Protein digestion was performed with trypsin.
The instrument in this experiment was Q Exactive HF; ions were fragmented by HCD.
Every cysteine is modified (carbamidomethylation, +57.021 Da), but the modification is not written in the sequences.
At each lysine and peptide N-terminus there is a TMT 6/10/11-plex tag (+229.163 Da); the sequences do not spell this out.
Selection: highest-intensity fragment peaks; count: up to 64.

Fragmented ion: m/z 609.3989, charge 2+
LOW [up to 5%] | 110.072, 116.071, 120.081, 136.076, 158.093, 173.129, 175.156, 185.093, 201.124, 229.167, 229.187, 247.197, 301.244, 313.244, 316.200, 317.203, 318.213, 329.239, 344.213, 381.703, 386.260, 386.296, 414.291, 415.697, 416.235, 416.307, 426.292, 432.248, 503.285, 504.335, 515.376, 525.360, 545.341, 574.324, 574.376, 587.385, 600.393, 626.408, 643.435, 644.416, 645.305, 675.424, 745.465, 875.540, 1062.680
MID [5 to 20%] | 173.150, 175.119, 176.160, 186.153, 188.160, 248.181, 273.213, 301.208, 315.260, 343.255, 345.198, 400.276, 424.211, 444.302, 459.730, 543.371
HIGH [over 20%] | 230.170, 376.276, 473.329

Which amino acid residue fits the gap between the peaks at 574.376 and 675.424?
The spacing of 101.048 matches threonine (T), whose residue mass is 101.048.

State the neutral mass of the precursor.
In daltons, 1216.783, from (m/z − 1.00728) × 2.

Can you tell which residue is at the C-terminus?
The residue is lysine (K).

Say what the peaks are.
- 376.28: y1 +K
- 473.33: y2 +P
- 574.38: y3 +T
- 675.42: y4 +T
- 875.54: y6 +TV
- 343.26: b1 +L
- 444.30: b2 +T
- 543.37: b3 +V
- 644.42: b4 +T
- 745.47: b5 +T
- 426.29: b2-H2O
- 525.36: b3-H2O
- 626.41: b4-H2O
- 315.26: a1
- 416.31: a2
- 515.38: a3
- 600.39: prec-H2O(2+)
- 230.17: intact tag

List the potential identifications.
LTVTTPK - 0.99

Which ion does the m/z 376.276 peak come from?
The annotation at m/z 376.276 is y1, which stands for the last residue (K), charge 1+.

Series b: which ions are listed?
b1, b2, b3, b4 and b5.

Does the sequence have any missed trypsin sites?
No missed sites.

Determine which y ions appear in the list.
y1, y2, y3, y4 and y6.